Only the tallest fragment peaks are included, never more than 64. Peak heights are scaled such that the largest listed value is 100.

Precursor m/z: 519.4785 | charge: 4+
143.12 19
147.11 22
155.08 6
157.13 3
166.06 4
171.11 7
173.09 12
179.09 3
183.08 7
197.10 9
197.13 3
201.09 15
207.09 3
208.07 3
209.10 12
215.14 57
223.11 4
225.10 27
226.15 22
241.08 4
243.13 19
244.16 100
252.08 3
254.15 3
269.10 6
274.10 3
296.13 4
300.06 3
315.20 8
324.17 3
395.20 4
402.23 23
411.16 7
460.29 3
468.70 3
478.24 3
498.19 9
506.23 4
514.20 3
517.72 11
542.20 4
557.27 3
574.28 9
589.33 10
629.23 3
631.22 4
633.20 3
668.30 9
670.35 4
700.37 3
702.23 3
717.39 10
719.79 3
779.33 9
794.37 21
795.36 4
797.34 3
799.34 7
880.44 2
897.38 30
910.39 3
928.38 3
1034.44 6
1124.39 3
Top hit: LEAVSHASDMHCGYGDSAPK
Estimated confidence: almost certain
Competing matches: none close
Theoretical neutral mass: 2073.8884 Da
Error: -1.7 ppm
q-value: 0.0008
Species: Felis catus
Observed mass: 2073.885 Da
Fragment annotation: 147.11 is y1 | 244.16 is y2 | 315.20 is y3 | 402.23 is y4 | 574.28 is y6 | 794.37 is y8 | 897.38 is y9 | 1034.44 is y10 | 517.72 is y10++ | 719.79 is y14++ | 243.13 is b2 | 226.15 is y2-H2O | 215.14 is a2 | 143.12 is internal AV-CO | 171.11 is internal AV | 173.09 is internal EA-CO | 183.08 is internal EA-H2O | 197.10 is internal SH-CO | 201.09 is internal EA | 207.09 is internal SH-H2O | 209.10 is internal HA | 225.10 is internal SH | 241.08 is internal HC | 269.10 is internal MH | 274.10 is internal ASD | 296.13 is internal SHA | 324.17 is internal VSH | 395.20 is internal AVSH | 411.16 is internal HASD

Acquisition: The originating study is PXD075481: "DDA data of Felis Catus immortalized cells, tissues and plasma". The specimen is from Felis catus. Tissue homogenized in 8 M urea, reduced (TCEP), alkylated (iodoacetamide), trypsin digested, C18 cleaned; nanoLC DDA on Q Exactive HF, mostly 4 h gradients, three replicate runs per tissue. Sample details: material: brain tissue; health: healthy. The sample was digested using trypsin. Spectra were recorded on Q Exactive HF using HCD fragmentation.